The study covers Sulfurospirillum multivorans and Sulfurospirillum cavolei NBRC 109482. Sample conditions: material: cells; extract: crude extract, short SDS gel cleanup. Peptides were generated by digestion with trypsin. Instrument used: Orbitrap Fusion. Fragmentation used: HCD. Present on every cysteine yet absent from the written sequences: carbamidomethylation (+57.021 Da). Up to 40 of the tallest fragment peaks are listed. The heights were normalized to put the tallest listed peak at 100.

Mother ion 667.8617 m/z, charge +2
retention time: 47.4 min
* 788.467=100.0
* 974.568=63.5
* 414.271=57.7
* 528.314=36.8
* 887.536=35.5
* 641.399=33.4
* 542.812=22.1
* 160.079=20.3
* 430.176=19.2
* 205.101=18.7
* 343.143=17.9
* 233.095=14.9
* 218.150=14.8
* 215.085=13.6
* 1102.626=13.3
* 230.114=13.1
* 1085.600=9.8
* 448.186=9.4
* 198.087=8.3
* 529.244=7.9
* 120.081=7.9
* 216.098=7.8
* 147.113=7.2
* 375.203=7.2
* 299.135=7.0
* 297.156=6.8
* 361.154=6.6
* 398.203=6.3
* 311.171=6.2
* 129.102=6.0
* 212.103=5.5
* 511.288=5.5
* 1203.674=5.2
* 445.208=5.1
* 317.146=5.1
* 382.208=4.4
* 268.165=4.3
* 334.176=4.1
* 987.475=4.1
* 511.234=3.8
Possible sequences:
* MTQSVFINPVAK (very high, 99%)
Protein match: TraT complement resistance protein (SMUL_0356, A0AA86ALC8)
Residues: 32-43
Species: Sulfurospirillum multivorans
Precursor neutral mass: 1333.709 Da
Fragment ions:
- y7, 788.467
- y9, 974.568
- y4, 414.271
- y5, 528.314
- y8, 887.536
- y6, 641.399
- y10-H2O^2+, 542.812
- b4-H2O, 430.176
- a2, 205.101
- b3-H2O, 343.143
- b2, 233.095
- y2, 218.150
- b2-H2O, 215.085
- y10, 1102.626
- internal TQ, 230.114
- y10-NH3, 1085.600
- b4, 448.186
- internal QS-H2O, 198.087
- b5-H2O, 529.244
- imm(F), 120.081
- internal QS, 216.098
- y1, 147.113
- internal FIN, 375.203
- internal TQS-H2O, 299.135
- b3, 361.154
- internal NPV, 311.171
- y1-H2O, 129.102
- internal NP, 212.103
- y5-NH3, 511.288
- y11, 1203.674
- internal TQS, 317.146
- internal NPVA, 382.208
- internal PVA, 268.165
- internal SVF, 334.176